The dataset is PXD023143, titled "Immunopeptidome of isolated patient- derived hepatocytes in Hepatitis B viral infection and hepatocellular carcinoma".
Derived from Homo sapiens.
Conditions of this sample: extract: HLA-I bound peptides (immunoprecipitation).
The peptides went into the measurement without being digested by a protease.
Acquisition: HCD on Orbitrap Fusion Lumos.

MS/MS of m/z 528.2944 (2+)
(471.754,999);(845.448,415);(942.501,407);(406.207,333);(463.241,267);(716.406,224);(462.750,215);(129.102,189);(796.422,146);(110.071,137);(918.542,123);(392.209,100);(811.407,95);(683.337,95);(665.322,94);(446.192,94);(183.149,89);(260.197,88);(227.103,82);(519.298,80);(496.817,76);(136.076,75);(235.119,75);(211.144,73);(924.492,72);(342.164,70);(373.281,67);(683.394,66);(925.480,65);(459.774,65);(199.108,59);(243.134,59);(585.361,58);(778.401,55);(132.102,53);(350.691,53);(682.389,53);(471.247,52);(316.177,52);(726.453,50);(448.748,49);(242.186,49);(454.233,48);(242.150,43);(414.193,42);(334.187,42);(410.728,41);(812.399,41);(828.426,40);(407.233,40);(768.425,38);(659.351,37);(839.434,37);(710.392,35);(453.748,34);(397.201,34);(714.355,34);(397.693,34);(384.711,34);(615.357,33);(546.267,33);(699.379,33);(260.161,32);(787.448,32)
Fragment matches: y1 +L at 132.102 | y2 +Q at 260.161 | y5 +RQA at 615.357 | y6 +T at 716.406 | y7 +E at 845.448 | y8 +P at 942.501 | y8^2+ at 471.754 | b2 +LP at 211.144 | b8 at 924.492 | b8^2+ at 462.750 | y2-18 at 242.150 | y2-17 at 243.134 | y6-17 at 699.379 | y7-17 at 828.426 | y8-17 at 925.480 | y8-17^2+ at 463.241 | b8-18^2+ at 453.748 | b8-17^2+ at 454.233 | a2 at 183.149 | int. PE-28 at 199.108 | int. PE at 227.103
Top candidate: LPETRQAQL
Posterior probability: 0.99
Calculated monoisotopic mass: 1054.5771 Da; Error: -2.7 ppm; Intensity explained: 52%; Bonds covered: 6 of 8; Protein match: Solute carrier family 22 member 7 (SLC22A7, Q9Y694); Residues: 512-520; Measured neutral mass: 1054.574 Da
Probable second peptide in the scan: HPVHPDIKL [z=2] - b2 at 235.119 | y2 at 260.197 | b3 at 334.187 | y3 at 373.281 | b4 at 471.247 | y5 at 585.361 | y8 at 918.542